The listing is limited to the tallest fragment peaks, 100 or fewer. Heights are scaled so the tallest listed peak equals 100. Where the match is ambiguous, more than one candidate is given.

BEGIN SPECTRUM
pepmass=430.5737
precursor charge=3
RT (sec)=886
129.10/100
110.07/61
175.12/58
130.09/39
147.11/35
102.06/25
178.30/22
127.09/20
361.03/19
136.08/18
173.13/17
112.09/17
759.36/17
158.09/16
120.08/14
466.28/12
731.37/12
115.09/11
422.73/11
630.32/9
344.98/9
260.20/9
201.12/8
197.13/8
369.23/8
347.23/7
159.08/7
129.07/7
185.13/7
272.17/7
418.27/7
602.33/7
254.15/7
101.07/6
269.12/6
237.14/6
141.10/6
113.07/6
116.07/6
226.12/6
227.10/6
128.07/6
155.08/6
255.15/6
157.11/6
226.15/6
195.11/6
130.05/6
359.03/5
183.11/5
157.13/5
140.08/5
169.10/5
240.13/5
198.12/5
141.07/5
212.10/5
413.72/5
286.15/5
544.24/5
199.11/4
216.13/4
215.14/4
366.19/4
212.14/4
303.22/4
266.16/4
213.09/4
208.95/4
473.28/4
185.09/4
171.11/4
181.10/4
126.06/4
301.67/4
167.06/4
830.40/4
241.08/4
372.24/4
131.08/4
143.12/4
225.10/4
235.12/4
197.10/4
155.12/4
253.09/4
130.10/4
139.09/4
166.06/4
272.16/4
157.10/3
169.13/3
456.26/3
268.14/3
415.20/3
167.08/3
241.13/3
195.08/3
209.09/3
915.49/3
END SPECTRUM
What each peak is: 129.10 -> y1-H2O, 130.09 -> y1-NH3, 147.11 -> y1, 102.06 -> immonium E, 112.09 -> immonium R-NH3, 759.36 -> b6, 731.37 -> a6, 630.32 -> b5, 260.20 -> y2, 201.12 -> y4-NH3^2, 347.23 -> y3, 418.27 -> y4, 602.33 -> a5, 198.12 -> b2-H2O, 199.11 -> b2-NH3, 216.13 -> b2, 372.24 -> b3
Top hit: SKREEELASLK (secure)
Chemical formula: C54H96N16O20; Precursor mass error: +0.5 ppm; Matched intensity: 33%; Backbone bonds with an ion: 8 of 10; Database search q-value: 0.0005; Source protein: Myosin motor domain-containing protein (O3P69_018921, A0AAW0SHC1); Location: 830-840; Protein's organism: Scylla paramamosain; Measured neutral mass: 1288.699 Da

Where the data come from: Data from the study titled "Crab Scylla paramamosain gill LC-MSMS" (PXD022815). Taxonomy: Scylla paramamosain. Proteolysis: trypsin. Fragment spectra were generated by HCD and measured on Orbitrap Fusion Lumos.